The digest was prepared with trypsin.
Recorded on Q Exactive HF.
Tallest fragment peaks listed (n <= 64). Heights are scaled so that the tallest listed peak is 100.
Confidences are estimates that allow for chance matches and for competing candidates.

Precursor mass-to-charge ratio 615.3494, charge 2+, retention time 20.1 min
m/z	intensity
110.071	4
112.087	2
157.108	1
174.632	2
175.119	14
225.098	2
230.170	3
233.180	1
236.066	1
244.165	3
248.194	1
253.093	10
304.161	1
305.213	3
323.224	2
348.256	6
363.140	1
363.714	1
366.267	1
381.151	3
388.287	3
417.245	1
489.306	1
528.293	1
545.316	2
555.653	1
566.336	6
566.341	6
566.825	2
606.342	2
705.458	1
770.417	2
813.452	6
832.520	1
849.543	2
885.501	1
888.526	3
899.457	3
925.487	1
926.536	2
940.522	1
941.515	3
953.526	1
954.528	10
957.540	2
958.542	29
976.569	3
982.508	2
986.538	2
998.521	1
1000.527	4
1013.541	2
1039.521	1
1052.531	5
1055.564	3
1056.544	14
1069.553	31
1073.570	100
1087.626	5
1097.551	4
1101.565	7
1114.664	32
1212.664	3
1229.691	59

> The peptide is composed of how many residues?
7 residues.

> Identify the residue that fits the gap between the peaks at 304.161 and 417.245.
The match is leucine or isoleucine (L/I): gap 113.084, residue mass 113.084.

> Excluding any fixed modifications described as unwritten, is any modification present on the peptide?
Yes. Reportable: a TMTpro tag on K4.

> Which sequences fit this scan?
DHQK[TMTpro]LER
Estimated confidence: 99%

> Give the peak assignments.
175.119: y1, 304.161: y2, 417.245: y3, 849.543: y4, 489.306: y5^2, 1114.664: y6, 253.093: b2, 381.151: b3, 813.452: b4, 926.536: b5, 528.293: b6^2, 157.108: y1-H2O, 832.520: y4-NH3, 363.140: b3-H2O, 225.098: a2, 606.342: parent-H2O^2, 1229.691: parent, 110.071: Imm-H, 112.087: Imm-R-NH3, 305.213: cleaved tag

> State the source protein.
Calcium/calmodulin-dependent protein kinase type II subunit alpha (Camk2a, P11275), residues 53 to 59; number of other genes with the same peptide: 3.

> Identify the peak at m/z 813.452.
m/z 813.452 = b4; the first 4 residues (DHQK), charge 1+.

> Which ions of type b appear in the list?
b2, b3, b4, b5 and b6.

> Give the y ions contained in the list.
y1, y2, y3, y4, y5 and y6.